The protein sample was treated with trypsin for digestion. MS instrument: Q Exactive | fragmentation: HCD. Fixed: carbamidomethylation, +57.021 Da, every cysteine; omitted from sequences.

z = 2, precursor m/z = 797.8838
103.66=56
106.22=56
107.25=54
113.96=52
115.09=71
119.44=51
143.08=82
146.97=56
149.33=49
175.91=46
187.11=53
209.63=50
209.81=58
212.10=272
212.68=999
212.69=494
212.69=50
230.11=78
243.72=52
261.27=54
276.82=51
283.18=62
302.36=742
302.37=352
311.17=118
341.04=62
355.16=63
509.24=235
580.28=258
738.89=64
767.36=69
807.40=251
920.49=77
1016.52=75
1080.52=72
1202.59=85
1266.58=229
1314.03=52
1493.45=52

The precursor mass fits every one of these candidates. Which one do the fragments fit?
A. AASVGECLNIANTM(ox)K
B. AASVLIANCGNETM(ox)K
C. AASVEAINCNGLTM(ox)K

A
In terms of matched b and y ions, the counts are 8 for A, 3 for B and 3 for C.

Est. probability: 99%
Fragment ions:
115.09  a2
143.08  b2
212.10  b3-H2O
230.11  b3
311.17  b4-H2O
509.24  y4
580.28  y5
807.40  y7
920.49  y8
1016.52  y9-CH4SO
1080.52  y9
1202.59  y11-CH4SO
1266.58  y11